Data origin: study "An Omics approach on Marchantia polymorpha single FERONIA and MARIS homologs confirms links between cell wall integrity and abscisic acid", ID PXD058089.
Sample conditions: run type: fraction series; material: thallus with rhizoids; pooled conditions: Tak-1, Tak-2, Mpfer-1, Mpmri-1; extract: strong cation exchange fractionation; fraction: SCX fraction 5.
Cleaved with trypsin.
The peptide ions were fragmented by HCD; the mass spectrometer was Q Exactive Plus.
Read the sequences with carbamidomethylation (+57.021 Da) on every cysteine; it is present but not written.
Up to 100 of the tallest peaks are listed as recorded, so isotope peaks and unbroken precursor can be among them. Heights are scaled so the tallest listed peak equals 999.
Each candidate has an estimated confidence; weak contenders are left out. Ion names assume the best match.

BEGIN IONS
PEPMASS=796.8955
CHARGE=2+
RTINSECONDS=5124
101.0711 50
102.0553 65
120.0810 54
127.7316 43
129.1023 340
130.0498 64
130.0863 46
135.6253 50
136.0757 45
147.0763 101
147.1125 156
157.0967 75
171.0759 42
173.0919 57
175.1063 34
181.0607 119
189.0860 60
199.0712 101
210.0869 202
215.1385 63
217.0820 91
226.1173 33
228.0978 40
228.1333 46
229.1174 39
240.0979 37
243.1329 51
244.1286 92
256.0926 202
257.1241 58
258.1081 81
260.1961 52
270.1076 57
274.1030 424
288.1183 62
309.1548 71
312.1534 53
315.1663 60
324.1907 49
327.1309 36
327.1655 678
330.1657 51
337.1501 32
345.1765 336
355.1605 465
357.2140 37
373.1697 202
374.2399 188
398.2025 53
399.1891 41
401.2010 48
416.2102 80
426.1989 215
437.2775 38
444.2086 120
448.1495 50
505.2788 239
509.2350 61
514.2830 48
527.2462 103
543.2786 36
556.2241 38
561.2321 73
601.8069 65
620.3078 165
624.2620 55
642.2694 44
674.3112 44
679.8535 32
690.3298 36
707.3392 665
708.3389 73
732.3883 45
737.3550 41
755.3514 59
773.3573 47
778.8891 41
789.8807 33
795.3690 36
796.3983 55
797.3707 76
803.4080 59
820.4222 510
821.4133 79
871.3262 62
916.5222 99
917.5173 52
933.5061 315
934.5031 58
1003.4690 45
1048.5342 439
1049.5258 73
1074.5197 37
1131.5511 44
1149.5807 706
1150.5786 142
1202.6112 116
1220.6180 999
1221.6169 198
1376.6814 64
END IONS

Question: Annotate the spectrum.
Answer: 147.1125 (y1) | 260.1961 (y2) | 374.2399 (y3) | 505.2788 (y4) | 620.3078 (y5) | 707.3392 (y6) | 820.4222 (y7) | 933.5061 (y8) | 1048.5342 (y9) | 1149.5807 (y10) | 1220.6180 (y11) | 217.0820 (b2) | 274.1030 (b3) | 373.1697 (b4) | 444.2086 (b5) | 129.1023 (y1-H2O) | 130.0863 (y1-NH3) | 357.2140 (y3-NH3) | 1202.6112 (y11-H2O) | 601.8069 (y11-H2O++) | 679.8535 (y13-H2O++) | 199.0712 (b2-H2O) | 256.0926 (b3-H2O) | 355.1605 (b4-H2O) | 426.1989 (b5-H2O) | 527.2462 (b6-H2O) | 642.2694 (b7-H2O) | 755.3514 (b8-H2O) | 102.0553 (a1) | 189.0860 (a2) | 345.1765 (a4) | 416.2102 (a5) | 157.0967 (internal GV) | 173.0919 (internal AT) | 226.1173 (internal SGV-H2O) | 228.1333 (internal NI) | 229.1174 (internal DL) | 244.1286 (internal SGV) | 270.1076 (internal ATD-H2O) | 288.1183 (internal ATD) | 312.1534 (internal TDL-H2O) | 315.1663 (internal SGVA) | 330.1657 (internal TDL) | 401.2010 (internal ATDL) | 448.1495 (internal SDMN) | 708.3389 (y6 M+1) | 934.5031 (y8 M+1) | 1150.5786 (y10 M+1) | 1221.6169 (y11 M+1)

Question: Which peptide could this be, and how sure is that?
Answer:
- ESGVATDLLSDMNIK	high

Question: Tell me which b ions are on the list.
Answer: b2, b3, b4 and b5.

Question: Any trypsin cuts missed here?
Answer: No missed cleavages.